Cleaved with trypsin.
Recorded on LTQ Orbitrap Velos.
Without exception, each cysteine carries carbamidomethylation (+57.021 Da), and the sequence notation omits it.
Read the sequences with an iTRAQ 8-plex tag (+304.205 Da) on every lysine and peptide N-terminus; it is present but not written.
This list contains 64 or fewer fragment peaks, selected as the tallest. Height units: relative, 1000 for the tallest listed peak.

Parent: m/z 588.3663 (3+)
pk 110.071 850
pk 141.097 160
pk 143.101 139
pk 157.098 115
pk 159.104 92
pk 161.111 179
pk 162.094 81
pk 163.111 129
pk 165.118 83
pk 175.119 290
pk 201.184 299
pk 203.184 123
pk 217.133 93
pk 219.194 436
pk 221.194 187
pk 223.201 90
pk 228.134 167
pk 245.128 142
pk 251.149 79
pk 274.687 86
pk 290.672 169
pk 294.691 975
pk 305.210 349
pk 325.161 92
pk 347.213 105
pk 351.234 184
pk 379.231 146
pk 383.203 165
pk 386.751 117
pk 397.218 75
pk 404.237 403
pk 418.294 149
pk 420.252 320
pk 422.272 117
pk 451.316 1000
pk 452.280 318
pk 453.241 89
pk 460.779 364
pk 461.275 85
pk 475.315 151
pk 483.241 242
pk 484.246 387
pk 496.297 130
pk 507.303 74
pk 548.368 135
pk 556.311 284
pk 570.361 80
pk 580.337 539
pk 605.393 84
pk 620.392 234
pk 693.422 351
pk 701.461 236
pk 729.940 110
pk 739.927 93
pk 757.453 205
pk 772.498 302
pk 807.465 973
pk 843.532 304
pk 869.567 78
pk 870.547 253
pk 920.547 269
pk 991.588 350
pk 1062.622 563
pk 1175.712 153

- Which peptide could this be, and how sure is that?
  FQLNIAAIHK (0.99)

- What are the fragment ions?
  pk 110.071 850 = imm(H)
pk 141.097 160 = n/a
pk 143.101 139 = n/a
pk 157.098 115 = n/a
pk 159.104 92 = n/a
pk 161.111 179 = n/a
pk 162.094 81 = n/a
pk 163.111 129 = n/a
pk 165.118 83 = n/a
pk 175.119 290 = n/a
pk 201.184 299 = n/a
pk 203.184 123 = n/a
pk 217.133 93 = n/a
pk 219.194 436 = n/a
pk 221.194 187 = n/a
pk 223.201 90 = n/a
pk 228.134 167 = int(LN)
pk 245.128 142 = n/a
pk 251.149 79 = int(IH)
pk 274.687 86 = n/a
pk 290.672 169 = n/a
pk 294.691 975 = y2 2+
pk 305.210 349 = whole tag
pk 325.161 92 = n/a
pk 347.213 105 = n/a
pk 351.234 184 = y3 2+
pk 379.231 146 = n/a
pk 383.203 165 = n/a
pk 386.751 117 = y4 2+
pk 397.218 75 = n/a
pk 404.237 403 = n/a
pk 418.294 149 = n/a
pk 420.252 320 = n/a
pk 422.272 117 = y5 2+
pk 451.316 1000 = y1
pk 452.280 318 = b1
pk 453.241 89 = n/a
pk 460.779 364 = n/a
pk 461.275 85 = n/a
pk 475.315 151 = n/a
pk 483.241 242 = n/a
pk 484.246 387 = n/a
pk 496.297 130 = n/a
pk 507.303 74 = n/a
pk 548.368 135 = n/a
pk 556.311 284 = n/a
pk 570.361 80 = y2-H2O
pk 580.337 539 = b2
pk 605.393 84 = n/a
pk 620.392 234 = n/a
pk 693.422 351 = b3
pk 701.461 236 = y3
pk 729.940 110 = n/a
pk 739.927 93 = n/a
pk 757.453 205 = n/a
pk 772.498 302 = y4
pk 807.465 973 = b4
pk 843.532 304 = y5
pk 869.567 78 = n/a
pk 870.547 253 = n/a
pk 920.547 269 = b5
pk 991.588 350 = b6
pk 1062.622 563 = b7
pk 1175.712 153 = b8

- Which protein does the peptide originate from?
  Coenzyme Q-binding protein COQ10 START domain-containing protein (PHATRDRAFT_48941, B7G8Y3), residues 346 to 355.

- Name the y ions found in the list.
  y1, y2, y3, y4 and y5.